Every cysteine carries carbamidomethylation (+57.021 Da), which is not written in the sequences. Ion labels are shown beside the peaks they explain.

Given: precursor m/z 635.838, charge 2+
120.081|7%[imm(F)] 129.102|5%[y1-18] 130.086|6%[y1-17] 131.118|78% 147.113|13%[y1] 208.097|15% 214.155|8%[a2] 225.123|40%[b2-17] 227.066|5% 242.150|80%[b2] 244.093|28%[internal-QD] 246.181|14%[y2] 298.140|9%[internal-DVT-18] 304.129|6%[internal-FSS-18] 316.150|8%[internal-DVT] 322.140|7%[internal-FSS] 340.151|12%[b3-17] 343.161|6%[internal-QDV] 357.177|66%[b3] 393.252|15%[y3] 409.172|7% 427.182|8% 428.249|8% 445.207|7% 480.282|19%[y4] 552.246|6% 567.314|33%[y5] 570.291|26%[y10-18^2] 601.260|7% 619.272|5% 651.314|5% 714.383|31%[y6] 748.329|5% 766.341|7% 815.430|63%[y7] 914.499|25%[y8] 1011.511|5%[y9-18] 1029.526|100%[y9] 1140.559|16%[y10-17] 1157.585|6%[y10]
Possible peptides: {"LQDVTFSSFVK": 0.99}
Modifications: none | Molecular formula: C59H91N13O18 | Explained intensity: 80% | Bond coverage: 10 of 10 | Measured neutral mass: 1269.661 Da | Order taken from the database: none

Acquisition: Experimental condition: run type: standard. For these spectra the fragmentation method was HCD. Source: synthetic peptides.